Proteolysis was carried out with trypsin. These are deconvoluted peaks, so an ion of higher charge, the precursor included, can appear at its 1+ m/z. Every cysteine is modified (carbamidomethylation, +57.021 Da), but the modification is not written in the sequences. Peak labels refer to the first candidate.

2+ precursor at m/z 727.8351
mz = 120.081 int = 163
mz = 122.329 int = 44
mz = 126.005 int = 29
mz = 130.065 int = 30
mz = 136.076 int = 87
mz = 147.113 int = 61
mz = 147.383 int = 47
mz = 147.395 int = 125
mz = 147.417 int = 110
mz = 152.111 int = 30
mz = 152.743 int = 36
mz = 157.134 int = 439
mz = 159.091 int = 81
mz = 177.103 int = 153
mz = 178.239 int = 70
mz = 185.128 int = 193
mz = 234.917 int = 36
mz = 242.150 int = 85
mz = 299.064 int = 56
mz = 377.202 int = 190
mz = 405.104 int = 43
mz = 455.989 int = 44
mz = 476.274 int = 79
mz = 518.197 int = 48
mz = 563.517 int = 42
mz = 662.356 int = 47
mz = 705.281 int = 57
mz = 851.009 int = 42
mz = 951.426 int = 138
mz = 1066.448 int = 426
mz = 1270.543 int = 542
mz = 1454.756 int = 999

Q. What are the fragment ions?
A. y1 +K 147.113, y3 +TE 377.202, y4 +V 476.274, y5 +W 662.356, y7 +CE 951.426, y8 +D 1066.448, y10 +GF 1270.543, b2 +AL 185.128, b3 +G 242.150, a2 157.134, immonium F 120.081, immonium W 159.091

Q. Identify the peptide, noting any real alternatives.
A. {"ALGFDCEWVTEK": "99%"}